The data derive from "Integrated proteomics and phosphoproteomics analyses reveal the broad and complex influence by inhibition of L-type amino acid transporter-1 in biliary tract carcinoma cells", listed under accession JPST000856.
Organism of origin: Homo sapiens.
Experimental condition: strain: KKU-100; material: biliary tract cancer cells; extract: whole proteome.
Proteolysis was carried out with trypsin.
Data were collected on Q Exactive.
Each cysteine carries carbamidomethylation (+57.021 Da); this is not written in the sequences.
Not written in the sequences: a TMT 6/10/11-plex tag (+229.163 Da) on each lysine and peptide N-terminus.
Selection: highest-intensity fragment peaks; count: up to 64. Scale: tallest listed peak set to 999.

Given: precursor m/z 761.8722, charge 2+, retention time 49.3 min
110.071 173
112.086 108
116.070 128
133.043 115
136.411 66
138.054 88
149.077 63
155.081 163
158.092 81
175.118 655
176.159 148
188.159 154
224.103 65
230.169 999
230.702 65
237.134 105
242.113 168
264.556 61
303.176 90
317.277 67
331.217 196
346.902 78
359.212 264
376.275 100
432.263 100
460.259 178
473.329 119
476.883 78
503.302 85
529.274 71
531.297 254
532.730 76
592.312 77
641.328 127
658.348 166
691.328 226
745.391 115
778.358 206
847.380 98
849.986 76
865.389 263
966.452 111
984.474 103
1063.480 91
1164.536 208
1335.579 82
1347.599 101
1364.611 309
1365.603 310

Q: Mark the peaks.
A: 175.118 is y1 +R, 658.348 is y6, 1063.480 is y10, 1164.536 is y11 +T, 359.212 is b1 +E, 460.259 is b2 +T, 531.297 is b3 +A, 691.328 is b4 +C, 778.358 is b5 +S, 865.389 is b6 +S, 158.092 is y1-NH3, 641.328 is y6-NH3, 847.380 is b6-H2O, 331.217 is a1, 432.263 is a2, 503.302 is a3, 155.081 is int. PG, 224.103 is int. SPG-H2O, 242.113 is int. SPG, 112.086 is imm(R-NH3), 133.043 is imm(C(cam)), 230.169 is whole tag

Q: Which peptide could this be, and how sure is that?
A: ETACSSPGSIER (confidence 99%)

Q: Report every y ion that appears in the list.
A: y1, y6, y10 and y11.